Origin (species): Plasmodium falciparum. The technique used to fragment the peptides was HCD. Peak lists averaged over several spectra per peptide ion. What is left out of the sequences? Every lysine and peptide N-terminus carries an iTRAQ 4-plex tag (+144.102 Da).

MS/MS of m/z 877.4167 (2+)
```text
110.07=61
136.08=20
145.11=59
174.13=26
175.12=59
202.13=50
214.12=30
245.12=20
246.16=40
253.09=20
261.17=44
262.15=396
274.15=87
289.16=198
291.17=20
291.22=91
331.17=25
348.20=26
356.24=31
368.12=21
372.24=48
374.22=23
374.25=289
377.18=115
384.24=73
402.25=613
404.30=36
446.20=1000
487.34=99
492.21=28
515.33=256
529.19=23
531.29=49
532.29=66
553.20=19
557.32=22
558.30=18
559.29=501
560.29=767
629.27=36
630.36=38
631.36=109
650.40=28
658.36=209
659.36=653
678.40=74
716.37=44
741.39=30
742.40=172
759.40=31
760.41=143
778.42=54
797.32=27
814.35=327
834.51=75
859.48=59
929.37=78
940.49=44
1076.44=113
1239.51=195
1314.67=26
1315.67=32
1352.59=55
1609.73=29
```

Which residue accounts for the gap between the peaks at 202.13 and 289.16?
The step is 87.03; serine (S) has residue mass 87.03 and matches it.

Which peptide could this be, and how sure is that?
GSLIYFDGQHDDSR
Certainty: very high

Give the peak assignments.
175.12: y1; 262.15: y2; 377.18: y3; 492.21: y4; 629.27: y5; 814.35: y7; 929.37: y8; 1076.44: y9; 1239.51: y10; 1352.59: y11; 202.13: b1; 289.16: b2; 402.25: b3; 515.33: b4; 678.40: b5; 940.49: b7; 245.12: y2-NH3; 797.32: y7-NH3; 384.24: b3-H2O; 174.13: a1; 261.17: a2; 374.25: a3; 487.34: a4; 650.40: a5; 368.12: internal HDD; 110.07: imm. H; 136.08: imm. Y; 145.11: cleaved tag

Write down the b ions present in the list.
b1, b2, b3, b4, b5 and b7.

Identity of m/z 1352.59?
The peak at m/z 1352.59 belongs to y11, i.e. the last 11 residues (IYFDGQHDDSR), charge 1+.

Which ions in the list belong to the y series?
y1, y2, y3, y4, y5, y7, y8, y9, y10 and y11.